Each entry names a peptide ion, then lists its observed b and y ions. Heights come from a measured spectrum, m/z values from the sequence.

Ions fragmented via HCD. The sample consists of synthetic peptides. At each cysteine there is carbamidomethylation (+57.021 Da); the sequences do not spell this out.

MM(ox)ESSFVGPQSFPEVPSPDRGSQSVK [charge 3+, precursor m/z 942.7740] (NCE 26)
147.113 37 y1+
279.083 351 b2+
333.213 19 y3+
408.126 166 b3+
487.257 37 y9++
495.158 111 b4+
579.299 259 y11++
582.190 37 b5+
605.325 19 y6+
628.833 130 y12++
729.258 55 b6+
741.881 314 y14++
761.426 92 y7+
815.415 130 y15++
828.327 92 b7+
858.931 74 y16++
922.961 37 y17++
971.487 314 y18++
973.506 37 y9+
999.998 999 y19++
1049.532 314 y20++
1060.538 19 y10+
1123.066 166 y21++
1140.009 37 b21++
1157.591 314 y11+
1166.582 55 y22++
1210.098 55 y23++
1256.659 55 y12+
1274.619 148 y24++
1348.137 19 y25++
1385.702 19 y13+
1482.755 259 y14+
1716.855 37 y16+

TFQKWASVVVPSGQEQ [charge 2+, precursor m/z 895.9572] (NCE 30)
147.076 50 y1+
249.123 20 b2+
276.119 60 y2+
377.182 40 b3+
404.178 20 y3+
461.199 30 y4+
505.277 30 b4+
548.231 30 y5+
645.284 999 y6+
691.356 60 b5+
744.352 180 y7+
762.393 80 b6+
843.421 20 y8+
849.425 30 b7+
948.494 70 b8+
1047.562 90 b9+
1146.631 120 b10+

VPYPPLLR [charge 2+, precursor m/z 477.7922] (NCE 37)
175.119 70 y1+
197.128 150 b2+
249.674 50 y4++
298.200 450 y5++
401.287 20 y3+
428.258 10 y7++
498.340 340 y4+
595.393 999 y5+
758.456 300 y6+
855.509 140 y7+

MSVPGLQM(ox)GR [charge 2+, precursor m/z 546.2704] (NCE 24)
219.080 70 b2+
318.148 40 b3+
387.700 999 y7++
437.234 130 y8++
507.234 20 y4+
677.340 40 y6+
774.393 589 y7+
873.461 20 y8+
960.493 20 y9+

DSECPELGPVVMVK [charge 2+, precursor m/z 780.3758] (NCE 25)
147.113 80 y1+
203.066 50 b2+
246.181 50 y2+
332.109 170 b3+
377.222 150 y3+
476.290 70 y4+
492.139 310 b4+
534.810 210 y10++
589.192 10 b5+
614.825 440 y11++
672.411 90 y6+
679.346 30 y12++
718.235 40 b6+
729.433 390 y7+
831.319 100 b7+
842.517 100 y8+
888.340 40 b8+
971.559 50 y9+
1068.612 999 y10+
1084.462 20 b10+
1183.530 30 b11+
1228.643 60 y11+

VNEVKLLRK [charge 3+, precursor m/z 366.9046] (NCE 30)
147.113 180 y1+
214.119 90 b2+
265.195 50 y4++
303.214 110 y2+
329.242 190 y5++
343.161 220 b3+
378.776 230 y6++
416.298 310 y3+
443.298 160 y7++
500.319 999 y8++
529.382 869 y4+
657.477 659 y5+
756.545 360 y6+